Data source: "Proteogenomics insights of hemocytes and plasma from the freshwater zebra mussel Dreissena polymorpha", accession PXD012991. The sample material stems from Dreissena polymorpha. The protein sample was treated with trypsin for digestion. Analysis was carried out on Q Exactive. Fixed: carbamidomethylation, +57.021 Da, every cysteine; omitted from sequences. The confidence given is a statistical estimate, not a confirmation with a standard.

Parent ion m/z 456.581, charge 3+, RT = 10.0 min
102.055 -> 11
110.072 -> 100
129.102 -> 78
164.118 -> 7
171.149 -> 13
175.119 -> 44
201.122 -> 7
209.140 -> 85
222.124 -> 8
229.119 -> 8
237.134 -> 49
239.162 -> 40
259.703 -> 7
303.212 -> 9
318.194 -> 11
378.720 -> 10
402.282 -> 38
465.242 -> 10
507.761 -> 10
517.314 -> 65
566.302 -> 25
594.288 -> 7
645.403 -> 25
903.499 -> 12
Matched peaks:
175.12: y1
303.21: y2
402.28: y3
517.31: y4
645.40: y5
903.50: y7
566.30: y9 2+
237.13: b2
465.24: b4
594.29: b5
378.72: y6-H2O 2+
507.76: y8-H2O 2+
318.19: b3-H2O
209.14: a2
201.12: internal-VE-CO
229.12: internal-VE
102.06: immonium E
110.07: immonium H
Peptide: HVVEEEKDVKR - 99%
Chemical formula: C58H98N18O20; Calculated monoisotopic mass: 1366.7205 Da; Intensity explained: 78%; Cleavages seen: 8 of 10; Protein: Uncharacterized protein (DPMN_012487, A0A9D4S3E6); Protein positions: 14-24; Order taken from the database: H1-V2, V3-E4